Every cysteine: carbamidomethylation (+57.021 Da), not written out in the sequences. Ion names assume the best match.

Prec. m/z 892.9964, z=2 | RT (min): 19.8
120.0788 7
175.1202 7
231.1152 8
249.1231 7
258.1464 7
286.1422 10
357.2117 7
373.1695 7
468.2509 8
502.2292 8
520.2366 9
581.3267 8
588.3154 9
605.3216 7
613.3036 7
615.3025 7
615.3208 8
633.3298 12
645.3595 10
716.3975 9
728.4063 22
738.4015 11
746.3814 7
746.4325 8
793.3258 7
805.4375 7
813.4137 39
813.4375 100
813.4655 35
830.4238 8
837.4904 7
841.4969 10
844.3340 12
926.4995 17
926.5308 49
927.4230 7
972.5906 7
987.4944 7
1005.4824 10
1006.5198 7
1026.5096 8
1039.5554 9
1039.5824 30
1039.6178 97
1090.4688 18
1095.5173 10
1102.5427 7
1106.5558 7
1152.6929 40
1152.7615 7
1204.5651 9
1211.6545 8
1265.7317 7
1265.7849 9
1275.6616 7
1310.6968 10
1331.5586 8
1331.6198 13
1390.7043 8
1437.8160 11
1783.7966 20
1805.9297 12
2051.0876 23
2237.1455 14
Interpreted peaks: {"175.12": "y1", "588.32": "y4", "645.36": "y5", "716.40": "y6", "813.44": "y7", "926.53": "y8", "1039.62": "y9", "1152.69": "y10", "1265.78": "y11", "1437.82": "y13", "249.12": "b2", "520.24": "b5", "633.33": "b6", "972.59": "b9", "231.12": "b2-H2O", "502.23": "b5-H2O", "615.32": "b6-H2O", "728.41": "b7-H2O", "841.50": "b8-H2O", "258.15": "int. TVG", "286.14": "int. GDL", "120.08": "immonium F"}
Assignment: FTVGDLIILPAGIYHR
Match probability: 90%
Calculated mass: 1783.9985 Da
Precursor error: -11.3 ppm
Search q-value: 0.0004
From protein: Acireductone dioxygenase (A0A0K0EHR9)
Precursor neutral mass: 1783.978 Da

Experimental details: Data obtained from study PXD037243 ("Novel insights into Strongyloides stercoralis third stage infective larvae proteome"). Organism: Strongyloides stercoralis. Sample conditions: material: infective third-stage larvae (iL3); time: 3 days agar plate culture; extract: RapiGest SF in TEAB lysate, tryptic digest. Peptides were generated by digestion with trypsin. Acquisition was done on TripleTOF 5600.